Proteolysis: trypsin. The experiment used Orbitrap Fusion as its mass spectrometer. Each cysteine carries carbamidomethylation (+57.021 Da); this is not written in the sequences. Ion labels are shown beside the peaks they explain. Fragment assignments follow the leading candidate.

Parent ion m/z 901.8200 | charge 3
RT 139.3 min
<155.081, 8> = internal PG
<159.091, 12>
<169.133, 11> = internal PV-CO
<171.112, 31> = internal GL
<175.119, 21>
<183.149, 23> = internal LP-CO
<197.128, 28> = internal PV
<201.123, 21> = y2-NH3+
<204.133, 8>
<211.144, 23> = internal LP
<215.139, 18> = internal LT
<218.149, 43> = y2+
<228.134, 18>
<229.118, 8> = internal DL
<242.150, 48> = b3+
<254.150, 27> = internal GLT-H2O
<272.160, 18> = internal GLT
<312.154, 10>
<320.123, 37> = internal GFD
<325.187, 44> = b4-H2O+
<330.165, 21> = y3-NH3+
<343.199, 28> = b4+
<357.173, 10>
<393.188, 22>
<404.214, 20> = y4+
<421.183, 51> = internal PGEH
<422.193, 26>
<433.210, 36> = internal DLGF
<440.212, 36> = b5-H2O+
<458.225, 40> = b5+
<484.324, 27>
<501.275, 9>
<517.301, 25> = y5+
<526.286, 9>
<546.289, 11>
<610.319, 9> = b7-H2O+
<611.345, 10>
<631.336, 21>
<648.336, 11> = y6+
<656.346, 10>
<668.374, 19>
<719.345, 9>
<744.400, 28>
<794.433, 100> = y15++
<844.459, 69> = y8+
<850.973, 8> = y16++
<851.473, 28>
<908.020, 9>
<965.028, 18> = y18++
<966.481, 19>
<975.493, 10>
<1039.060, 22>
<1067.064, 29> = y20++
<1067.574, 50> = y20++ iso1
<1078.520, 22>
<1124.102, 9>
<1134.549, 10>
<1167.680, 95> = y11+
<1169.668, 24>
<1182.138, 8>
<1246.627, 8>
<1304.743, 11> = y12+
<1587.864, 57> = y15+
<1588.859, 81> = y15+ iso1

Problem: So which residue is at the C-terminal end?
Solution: K = lysine.

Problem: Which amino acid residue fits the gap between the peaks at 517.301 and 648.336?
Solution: The distance between the peaks is 131.035, which fits the residue mass of methionine (M), 131.040.

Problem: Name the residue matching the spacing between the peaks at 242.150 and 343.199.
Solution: Gap of 101.049 observed, consistent with residue mass 101.048 for threonine (T).

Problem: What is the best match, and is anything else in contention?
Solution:
#1 AGLTDLGFDLLPGEHPIIPVMLGEAK (very high)

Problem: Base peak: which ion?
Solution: m/z 794.433: y15++, the last 15 residues (PGEHPIIPVMLGEAK), charge 2+.

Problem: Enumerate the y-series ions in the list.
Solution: y2, y4, y5, y6, y8, y11, y12, y15, y16, y18 and y20.

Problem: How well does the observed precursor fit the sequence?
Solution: theoretical_mz=901.8191; error=+1.1 ppm.

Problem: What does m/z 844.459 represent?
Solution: The signal at m/z 844.459 corresponds to y8+, namely the last 8 residues (PVMLGEAK), charge 1+.